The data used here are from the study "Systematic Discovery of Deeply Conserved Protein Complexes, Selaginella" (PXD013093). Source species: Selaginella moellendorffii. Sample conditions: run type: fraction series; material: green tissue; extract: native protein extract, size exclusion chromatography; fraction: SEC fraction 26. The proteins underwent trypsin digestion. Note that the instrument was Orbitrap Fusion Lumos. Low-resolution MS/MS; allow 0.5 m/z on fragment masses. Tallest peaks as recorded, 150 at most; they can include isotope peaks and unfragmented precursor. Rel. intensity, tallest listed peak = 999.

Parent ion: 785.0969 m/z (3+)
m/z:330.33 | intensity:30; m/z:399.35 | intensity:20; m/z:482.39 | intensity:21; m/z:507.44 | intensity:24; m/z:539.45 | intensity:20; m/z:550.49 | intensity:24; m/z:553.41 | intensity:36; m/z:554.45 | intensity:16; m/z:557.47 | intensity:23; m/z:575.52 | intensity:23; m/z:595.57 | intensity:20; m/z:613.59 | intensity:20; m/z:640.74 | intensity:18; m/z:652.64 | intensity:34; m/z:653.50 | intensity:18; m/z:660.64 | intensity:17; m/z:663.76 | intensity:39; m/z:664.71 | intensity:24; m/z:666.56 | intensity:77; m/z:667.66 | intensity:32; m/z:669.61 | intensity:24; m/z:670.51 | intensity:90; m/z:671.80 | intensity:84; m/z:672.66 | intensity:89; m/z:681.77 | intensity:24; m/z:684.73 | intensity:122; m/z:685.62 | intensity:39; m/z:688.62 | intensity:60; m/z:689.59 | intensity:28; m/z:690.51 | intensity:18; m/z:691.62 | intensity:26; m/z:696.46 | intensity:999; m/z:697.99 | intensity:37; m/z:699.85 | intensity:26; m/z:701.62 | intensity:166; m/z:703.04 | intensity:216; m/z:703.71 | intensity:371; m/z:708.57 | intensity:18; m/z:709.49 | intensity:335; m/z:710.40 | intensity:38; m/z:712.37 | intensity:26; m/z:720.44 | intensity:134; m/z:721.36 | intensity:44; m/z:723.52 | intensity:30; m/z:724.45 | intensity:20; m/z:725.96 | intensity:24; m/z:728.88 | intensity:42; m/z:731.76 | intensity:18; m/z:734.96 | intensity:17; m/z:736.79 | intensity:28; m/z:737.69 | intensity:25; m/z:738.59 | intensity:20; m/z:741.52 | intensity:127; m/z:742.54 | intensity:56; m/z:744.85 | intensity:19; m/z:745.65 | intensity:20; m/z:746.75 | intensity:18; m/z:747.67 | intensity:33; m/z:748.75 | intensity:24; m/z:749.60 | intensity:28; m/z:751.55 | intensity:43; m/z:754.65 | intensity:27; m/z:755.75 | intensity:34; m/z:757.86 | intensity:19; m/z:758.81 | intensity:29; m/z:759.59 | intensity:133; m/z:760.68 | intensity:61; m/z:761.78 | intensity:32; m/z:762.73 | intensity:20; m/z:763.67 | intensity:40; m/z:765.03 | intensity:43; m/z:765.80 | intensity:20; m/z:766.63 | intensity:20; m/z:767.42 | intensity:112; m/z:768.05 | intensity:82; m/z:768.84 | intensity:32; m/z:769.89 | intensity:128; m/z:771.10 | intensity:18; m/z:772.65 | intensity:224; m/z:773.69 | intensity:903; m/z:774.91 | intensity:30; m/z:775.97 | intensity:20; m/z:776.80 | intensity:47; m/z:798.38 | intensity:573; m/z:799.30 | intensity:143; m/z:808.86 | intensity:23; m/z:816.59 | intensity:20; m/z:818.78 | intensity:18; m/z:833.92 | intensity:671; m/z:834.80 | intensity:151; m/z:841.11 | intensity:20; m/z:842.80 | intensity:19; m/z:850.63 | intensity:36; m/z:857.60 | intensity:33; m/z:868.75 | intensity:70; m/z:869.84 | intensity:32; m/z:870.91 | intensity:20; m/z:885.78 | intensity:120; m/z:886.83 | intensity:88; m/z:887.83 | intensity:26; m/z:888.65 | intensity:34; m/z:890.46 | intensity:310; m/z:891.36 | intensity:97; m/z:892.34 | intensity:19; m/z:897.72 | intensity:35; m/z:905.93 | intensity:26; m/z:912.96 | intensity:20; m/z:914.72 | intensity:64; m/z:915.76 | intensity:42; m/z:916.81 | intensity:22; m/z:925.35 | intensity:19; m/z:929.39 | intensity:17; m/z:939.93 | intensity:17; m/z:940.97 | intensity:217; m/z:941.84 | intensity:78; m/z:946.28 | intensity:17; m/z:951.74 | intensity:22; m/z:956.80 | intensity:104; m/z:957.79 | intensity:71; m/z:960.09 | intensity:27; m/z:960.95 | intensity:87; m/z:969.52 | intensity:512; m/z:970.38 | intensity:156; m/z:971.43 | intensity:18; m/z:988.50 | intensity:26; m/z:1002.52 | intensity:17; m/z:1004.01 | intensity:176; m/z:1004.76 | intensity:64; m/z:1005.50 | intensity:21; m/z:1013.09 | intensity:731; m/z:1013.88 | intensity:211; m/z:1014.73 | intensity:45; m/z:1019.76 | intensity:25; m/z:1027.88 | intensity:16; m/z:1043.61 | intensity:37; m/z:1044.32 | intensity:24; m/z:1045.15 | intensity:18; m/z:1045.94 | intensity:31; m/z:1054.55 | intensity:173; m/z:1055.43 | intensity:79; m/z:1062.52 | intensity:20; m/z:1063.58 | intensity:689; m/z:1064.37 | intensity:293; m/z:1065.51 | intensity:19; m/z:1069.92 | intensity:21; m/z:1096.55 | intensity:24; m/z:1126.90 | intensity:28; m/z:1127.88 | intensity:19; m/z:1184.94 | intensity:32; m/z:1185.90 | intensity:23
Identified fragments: 857.60: y7, 914.72: y8, 684.73: y12++, 769.89: y14++, 798.38: y15++, 833.92: y16++, 890.46: y17++, 940.97: y18++, 969.52: y19++, 1063.58: y21++, 709.49: y21+++, 330.33: b3, 575.52: b6, 759.59: b8, 670.51: b7-H2O, 741.52: b8-H2O, 742.54: b8-H2O M+1, 760.68: b8 M+1
Assignment: DLTSGTLAGVAQLLVGHPFDTIK
Chance of being right: 0.99
PTMs: none
Molecular formula: C106H173N27O33
Calculated monoisotopic mass: 2352.2689 Da
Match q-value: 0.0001
Neutral mass: 2352.269 Da
Order taken from the database: D1-L2, V10-A11, Q12-V15, H17-K23